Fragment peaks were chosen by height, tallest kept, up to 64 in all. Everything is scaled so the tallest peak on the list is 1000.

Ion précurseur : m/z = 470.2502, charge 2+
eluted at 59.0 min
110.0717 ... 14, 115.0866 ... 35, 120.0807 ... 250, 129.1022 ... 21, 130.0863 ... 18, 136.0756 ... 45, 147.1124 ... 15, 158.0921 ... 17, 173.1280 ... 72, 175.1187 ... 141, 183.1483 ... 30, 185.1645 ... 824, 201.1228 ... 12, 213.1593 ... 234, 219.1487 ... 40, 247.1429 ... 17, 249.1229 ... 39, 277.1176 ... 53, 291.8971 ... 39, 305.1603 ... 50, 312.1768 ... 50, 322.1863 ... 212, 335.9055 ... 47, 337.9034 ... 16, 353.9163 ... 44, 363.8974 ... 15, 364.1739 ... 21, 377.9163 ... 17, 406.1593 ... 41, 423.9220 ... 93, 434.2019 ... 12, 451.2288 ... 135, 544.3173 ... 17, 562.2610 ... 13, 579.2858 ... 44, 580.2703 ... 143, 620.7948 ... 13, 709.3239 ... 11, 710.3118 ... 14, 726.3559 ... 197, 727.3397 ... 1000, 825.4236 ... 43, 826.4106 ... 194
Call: IVFQ(deam)EFR
Estimated confidence: 0.98
Modified residues: deamidation on Q4; Calculated monoisotopic mass: 938.4862 Da; Backbone bonds with an ion: 6 of 6; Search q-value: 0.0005; Order not fixed by the main ion series: none
Explained peaks: 175.1187 is y1 | 322.1863 is y2 | 451.2288 is y3 | 580.2703 is y4 | 727.3397 is y5 | 364.1739 is y5(2+) | 826.4106 is y6 | 213.1593 is b2 | 158.0921 is y1-NH3 | 305.1603 is y2-NH3 | 434.2019 is y3-NH3 | 562.2610 is y4-H2O | 709.3239 is y5-H2O | 710.3118 is y5-NH3 | 185.1645 is a2 | 219.1487 is internal VF-CO | 247.1429 is internal VF | 249.1229 is internal FQ(deam)-CO | 277.1176 is internal FQ(deam) | 406.1593 is internal FQ(deam)E | 120.0807 is immonium F

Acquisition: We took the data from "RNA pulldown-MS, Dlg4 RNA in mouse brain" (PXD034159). Sample origin: Mus musculus. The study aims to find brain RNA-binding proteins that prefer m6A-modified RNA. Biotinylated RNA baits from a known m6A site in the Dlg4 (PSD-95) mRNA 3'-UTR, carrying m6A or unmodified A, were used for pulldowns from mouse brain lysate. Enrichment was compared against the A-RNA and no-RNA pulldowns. Sample conditions: material: brain lysate; extract: RNA pulldown eluate (biotin elution). The proteins had been digested by trypsin. Mass spectrometer: Q Exactive HF.